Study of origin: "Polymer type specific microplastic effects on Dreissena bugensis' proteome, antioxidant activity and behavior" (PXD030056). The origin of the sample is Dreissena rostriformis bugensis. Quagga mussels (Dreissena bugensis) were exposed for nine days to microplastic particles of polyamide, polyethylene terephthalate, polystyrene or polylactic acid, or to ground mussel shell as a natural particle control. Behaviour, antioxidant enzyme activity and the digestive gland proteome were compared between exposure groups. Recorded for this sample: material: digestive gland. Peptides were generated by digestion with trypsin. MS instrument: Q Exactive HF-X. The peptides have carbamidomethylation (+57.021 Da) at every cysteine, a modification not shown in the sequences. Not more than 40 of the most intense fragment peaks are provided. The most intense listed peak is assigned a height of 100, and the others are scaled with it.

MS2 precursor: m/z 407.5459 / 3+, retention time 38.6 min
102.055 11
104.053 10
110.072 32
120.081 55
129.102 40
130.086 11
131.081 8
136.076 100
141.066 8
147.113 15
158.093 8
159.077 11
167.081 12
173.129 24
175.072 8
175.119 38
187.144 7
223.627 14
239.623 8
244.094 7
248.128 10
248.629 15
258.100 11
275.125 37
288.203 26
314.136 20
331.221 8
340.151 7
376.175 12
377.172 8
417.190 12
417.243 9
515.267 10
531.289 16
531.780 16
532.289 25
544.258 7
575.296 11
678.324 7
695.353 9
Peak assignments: 131.081 is a2, 141.066 is b2-H2O, 158.093 is y1-NH3, 159.077 is b2, 175.119 is y1, 223.627 is y3++, 331.221 is y2, 531.780 is y9++, 575.296 is y10++
Ranked matches:
1) ASSSTLLDDRR (almost certain, 99%)
Precursor error: +0.2 ppm
Share of listed intensity explained: 17%
Cleavages seen: 5 of 10
Neutral mass: 1219.616 Da